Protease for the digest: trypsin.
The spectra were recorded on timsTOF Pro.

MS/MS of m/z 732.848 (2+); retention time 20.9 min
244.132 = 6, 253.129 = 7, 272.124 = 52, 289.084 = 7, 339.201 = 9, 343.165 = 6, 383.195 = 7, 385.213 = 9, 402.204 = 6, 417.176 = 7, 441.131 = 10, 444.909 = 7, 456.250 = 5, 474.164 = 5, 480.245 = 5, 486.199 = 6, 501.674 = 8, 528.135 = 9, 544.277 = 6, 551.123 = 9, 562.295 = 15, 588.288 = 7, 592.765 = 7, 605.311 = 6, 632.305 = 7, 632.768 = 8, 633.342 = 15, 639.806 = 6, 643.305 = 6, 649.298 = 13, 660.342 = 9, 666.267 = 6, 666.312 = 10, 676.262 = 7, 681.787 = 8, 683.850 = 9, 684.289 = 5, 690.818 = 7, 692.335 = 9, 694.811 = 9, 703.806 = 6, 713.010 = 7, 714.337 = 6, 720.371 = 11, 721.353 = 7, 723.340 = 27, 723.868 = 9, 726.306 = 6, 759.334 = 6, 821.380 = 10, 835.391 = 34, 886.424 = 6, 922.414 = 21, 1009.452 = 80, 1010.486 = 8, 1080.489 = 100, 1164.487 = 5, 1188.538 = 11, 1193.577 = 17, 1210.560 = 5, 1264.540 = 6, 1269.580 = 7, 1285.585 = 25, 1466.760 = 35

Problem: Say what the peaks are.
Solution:
y11 1080.489
y10 1009.452
b3 272.124
y8 835.391
y9 922.414
y12 1193.577
y5 562.295
y6 633.342
y7 720.371
b4 385.213
y12-18^2+ 588.288
a3 244.132
y5-18 544.277
b5 456.250

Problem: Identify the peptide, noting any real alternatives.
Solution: AAEIASSDSANVSSR
Est. probability: 99%

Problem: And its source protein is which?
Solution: Phosphatidylinositol 4,5-bisphosphate 3-kinase catalytic subunit beta isoform (PIK3CB, P42338), residues 515 to 529.

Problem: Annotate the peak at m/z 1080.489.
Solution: mz=1080.489; ion=y11; description=the last 11 residues (ASSDSANVSSR), charge 1+

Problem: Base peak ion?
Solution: m/z 1080.489 is labelled y11, which refers to the last 11 residues (ASSDSANVSSR), charge 1+.